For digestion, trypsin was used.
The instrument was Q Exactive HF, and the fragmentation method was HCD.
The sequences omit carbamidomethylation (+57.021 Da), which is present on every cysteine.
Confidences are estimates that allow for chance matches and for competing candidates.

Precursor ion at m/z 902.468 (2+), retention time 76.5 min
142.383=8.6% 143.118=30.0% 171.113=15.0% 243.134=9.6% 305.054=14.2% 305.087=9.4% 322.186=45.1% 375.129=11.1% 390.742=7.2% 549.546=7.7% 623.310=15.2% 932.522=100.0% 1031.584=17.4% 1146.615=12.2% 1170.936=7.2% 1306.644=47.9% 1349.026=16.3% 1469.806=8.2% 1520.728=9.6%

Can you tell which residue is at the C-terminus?
Arginine, written R.

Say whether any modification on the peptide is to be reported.
Negative.

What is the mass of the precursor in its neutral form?
The expression (m/z − 1.00728) × 2 evaluates to 1802.921 Da.

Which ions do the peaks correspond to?
322.186 y2 +FR, 623.310 y5 +SVD, 932.522 y8 +PLV, 1031.584 y9 +V, 1146.615 y10 +D, 1306.644 y11 +C, 1520.728 y13 +DV, 171.113 b2 +GI, 143.118 a2, 375.129 internal DVC

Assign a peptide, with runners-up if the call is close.
GILDVCDVPLVSVDFR
How sure: 0.99

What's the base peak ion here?
That peak, m/z 932.522, is y8: the last 8 residues (PLVSVDFR), charge 1+.

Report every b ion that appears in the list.
b2.